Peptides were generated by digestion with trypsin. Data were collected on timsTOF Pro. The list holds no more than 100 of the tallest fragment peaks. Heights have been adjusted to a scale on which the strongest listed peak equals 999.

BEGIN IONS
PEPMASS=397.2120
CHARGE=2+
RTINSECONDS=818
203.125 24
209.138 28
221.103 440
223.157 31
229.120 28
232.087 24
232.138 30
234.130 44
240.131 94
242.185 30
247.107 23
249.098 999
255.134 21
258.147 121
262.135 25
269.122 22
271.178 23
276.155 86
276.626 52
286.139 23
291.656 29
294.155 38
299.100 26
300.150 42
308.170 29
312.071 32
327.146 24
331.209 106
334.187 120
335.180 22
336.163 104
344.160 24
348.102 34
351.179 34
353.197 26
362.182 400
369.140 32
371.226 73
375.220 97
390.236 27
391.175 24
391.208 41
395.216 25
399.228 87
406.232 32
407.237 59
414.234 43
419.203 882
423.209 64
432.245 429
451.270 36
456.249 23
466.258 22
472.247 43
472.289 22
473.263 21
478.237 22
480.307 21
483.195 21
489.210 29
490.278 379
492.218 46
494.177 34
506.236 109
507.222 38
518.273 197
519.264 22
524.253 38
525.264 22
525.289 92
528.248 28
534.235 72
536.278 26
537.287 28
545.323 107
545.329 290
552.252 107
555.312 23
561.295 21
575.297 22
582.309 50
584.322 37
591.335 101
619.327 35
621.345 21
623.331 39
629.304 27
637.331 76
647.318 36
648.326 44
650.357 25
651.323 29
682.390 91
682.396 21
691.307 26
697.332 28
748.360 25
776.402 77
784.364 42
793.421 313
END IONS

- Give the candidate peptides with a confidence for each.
  [Glu->pyro-Glu]-EHLGVEK, probability 0.90

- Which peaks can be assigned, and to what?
  a2 221.103; internal-VE 229.120; b2 249.098; y2-H2O 258.147; y2 276.155; internal-GVE 286.139; internal-HLG 308.170; a3 334.187; b3 362.182; y3 375.220; a4 391.208; internal-HLGV 407.237; y4-H2O 414.234; b4 419.203; y4 432.245; a5 490.278; b5 518.273; y5 545.329; b6-H2O 629.304; b6 647.318; y6 682.390; prec 793.421